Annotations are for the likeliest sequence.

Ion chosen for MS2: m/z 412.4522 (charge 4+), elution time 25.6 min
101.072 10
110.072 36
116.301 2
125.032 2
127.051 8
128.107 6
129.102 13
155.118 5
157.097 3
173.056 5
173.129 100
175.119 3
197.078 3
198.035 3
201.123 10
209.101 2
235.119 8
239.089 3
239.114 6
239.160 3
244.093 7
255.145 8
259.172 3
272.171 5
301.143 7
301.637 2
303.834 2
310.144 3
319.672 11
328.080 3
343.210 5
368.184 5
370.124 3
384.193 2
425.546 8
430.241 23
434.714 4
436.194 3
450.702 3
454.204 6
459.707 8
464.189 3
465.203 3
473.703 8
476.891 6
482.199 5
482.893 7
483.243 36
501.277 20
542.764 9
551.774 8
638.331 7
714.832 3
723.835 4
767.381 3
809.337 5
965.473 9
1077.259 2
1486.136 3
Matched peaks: [(173.129, "a2"), (483.243, "y9++"), (110.072, "H immonium"), (430.241, "y4"), (501.277, "y5"), (129.102, "internal-VG-CO"), (319.672, "y6++"), (201.123, "b2"), (965.473, "y9"), (542.764, "y10-H2O++"), (255.145, "y2-NH3"), (425.546, "y12+++"), (235.119, "internal-HP"), (551.774, "y10++"), (638.331, "y6"), (244.093, "internal-GDA"), (482.893, "y14+++"), (239.114, "internal-TH"), (173.056, "internal-GD"), (368.184, "y10+++"), (343.210, "y3"), (272.171, "y2"), (723.835, "y14++"), (434.714, "y8++"), (767.381, "y7"), (175.119, "y1"), (157.097, "internal-VG"), (714.832, "y14-H2O++"), (384.193, "y7++"), (209.101, "internal-HA")]
Plausible peptides:
1. TVGDATHPTEHASAPR, probability 0.99
PTMs: none | Chemical formula: C68H107N23O25 | Error: -0.7 ppm | Explained intensity: 75% | Bonds covered: 12 of 15 | From protein: Golgin subfamily A member 5 (Golga5, Q9QYE6) | Position in protein: 90-105 | Order not shown by the fragments: T1-V2, G3-D4, A5-T6

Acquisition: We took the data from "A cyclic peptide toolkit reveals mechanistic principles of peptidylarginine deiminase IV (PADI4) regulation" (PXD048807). Sample species: Mus musculus. Conditions of this sample: strain: E14 mouse embryonic stem cells; material: cell lysate; genotype: stable expression of human PADI4; extract: cyclic peptide pull-down. Protease: trypsin. Fragmentation: HCD; instrument: Q Exactive.